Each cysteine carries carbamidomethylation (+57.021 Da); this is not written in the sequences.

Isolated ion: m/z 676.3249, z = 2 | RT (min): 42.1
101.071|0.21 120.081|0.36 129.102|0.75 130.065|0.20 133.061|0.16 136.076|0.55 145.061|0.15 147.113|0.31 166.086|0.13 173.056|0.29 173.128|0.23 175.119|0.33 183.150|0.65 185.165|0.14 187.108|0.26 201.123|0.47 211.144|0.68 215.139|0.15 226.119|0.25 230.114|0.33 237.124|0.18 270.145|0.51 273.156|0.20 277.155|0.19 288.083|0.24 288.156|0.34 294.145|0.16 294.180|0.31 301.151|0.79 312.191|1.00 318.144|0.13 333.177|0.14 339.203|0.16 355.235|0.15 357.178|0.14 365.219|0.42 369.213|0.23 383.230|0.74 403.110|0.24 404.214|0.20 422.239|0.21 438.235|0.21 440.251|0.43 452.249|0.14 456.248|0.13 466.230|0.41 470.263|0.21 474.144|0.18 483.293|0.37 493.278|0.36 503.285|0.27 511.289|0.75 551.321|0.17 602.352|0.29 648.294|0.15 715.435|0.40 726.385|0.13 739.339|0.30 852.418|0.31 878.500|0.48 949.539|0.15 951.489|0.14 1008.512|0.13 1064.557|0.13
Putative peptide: DGDDAYLVVAADK [99%]
Calculated mass: 1350.6303 Da
Mass error: +3.6 ppm
Cleavages seen: 10 of 12
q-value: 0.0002
Species: Mycobacterium tuberculosis
Residues the ladder does not order: D1-G2, A11-D12
Fragment matches:
101.071|0.21[?] 120.081|0.36[?] 129.102|0.75[y(1)-H2O] 130.065|0.20[?] 133.061|0.16[?] 136.076|0.55[Y immonium] 145.061|0.15[a(2)] 147.113|0.31[y(1)] 166.086|0.13[?] 173.056|0.29[b(2)] 173.128|0.23[?] 175.119|0.33[?] 183.150|0.65[?] 185.165|0.14[?] 187.108|0.26[?] 201.123|0.47[?] 211.144|0.68[?] 215.139|0.15[?] 226.119|0.25[?] 230.114|0.33[?] 237.124|0.18[?] 270.145|0.51[?] 273.156|0.20[?] 277.155|0.19[?] 288.083|0.24[b(3)] 288.156|0.34[?] 294.145|0.16[?] 294.180|0.31[?] 301.151|0.79[?] 312.191|1.00[?] 318.144|0.13[?] 333.177|0.14[y(3)] 339.203|0.16[?] 355.235|0.15[?] 357.178|0.14[internal VAAD] 365.219|0.42[?] 369.213|0.23[?] 383.230|0.74[?] 403.110|0.24[b(4)] 404.214|0.20[y(4)] 422.239|0.21[?] 438.235|0.21[?] 440.251|0.43[?] 452.249|0.14[?] 456.248|0.13[?] 466.230|0.41[?] 470.263|0.21[?] 474.144|0.18[b(5)] 483.293|0.37[?] 493.278|0.36[?] 503.285|0.27[y(5)] 511.289|0.75[?] 551.321|0.17[?] 602.352|0.29[y(6)] 648.294|0.15[?] 715.435|0.40[y(7)] 726.385|0.13[?] 739.339|0.30[?] 852.418|0.31[?] 878.500|0.48[y(8)] 949.539|0.15[y(9)] 951.489|0.14[?] 1008.512|0.13[?] 1064.557|0.13[y(10)]

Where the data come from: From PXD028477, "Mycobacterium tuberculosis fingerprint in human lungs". Species in the dataset: Homo sapiens and Mycobacterium tuberculosis H37Rv. The sample: material: exhaled breath condensate; extract: total protein, trypsin digest. Digestion enzyme: trypsin. Measured on Q Exactive HF-X.